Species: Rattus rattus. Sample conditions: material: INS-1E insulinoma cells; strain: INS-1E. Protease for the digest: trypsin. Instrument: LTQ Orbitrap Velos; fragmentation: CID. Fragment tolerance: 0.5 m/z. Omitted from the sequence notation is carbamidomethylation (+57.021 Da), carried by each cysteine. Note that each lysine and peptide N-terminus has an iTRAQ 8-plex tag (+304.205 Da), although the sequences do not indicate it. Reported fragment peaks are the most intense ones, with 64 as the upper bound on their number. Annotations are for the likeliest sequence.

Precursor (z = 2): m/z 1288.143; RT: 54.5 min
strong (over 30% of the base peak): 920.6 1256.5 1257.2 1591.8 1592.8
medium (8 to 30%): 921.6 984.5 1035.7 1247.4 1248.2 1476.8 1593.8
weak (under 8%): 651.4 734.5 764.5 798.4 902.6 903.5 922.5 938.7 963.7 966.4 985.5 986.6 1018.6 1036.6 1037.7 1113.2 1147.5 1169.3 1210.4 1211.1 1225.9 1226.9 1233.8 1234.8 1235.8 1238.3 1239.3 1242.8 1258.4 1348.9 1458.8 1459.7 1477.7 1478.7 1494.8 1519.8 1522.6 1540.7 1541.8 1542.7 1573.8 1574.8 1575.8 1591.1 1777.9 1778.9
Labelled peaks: 798.4 = y6, 984.5 = y8, 1540.7 = y13, 920.6 = b5, 1035.7 = b6, 1476.8 = b10, 1591.8 = b11, 1777.9 = b13, 1573.8 = b11-18, 1574.8 = b11-17, 921.6 = b5 M+1, 985.5 = y8 M+1, 1036.6 = b6 M+1, 1477.7 = b10 M+1, 1541.8 = y13 M+1, 1575.8 = b11-17 M+1, 1592.8 = b11 M+1, 1778.9 = b13 M+1
Sequence: CSVIRDSLLQDGEFTM[Oxidation]DLR
Match probability: 99%
Lower-ranked matches: n/a
Modified residues: oxidation on M16
Elemental formula: C101[13C]7H179N30[15N]O37S2
Monoisotopic mass: 2574.2725 Da
Explained intensity: 49%
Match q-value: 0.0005
Residues the ladder does not order: C1-R5, S7-Q10, G12-E13, F14-R19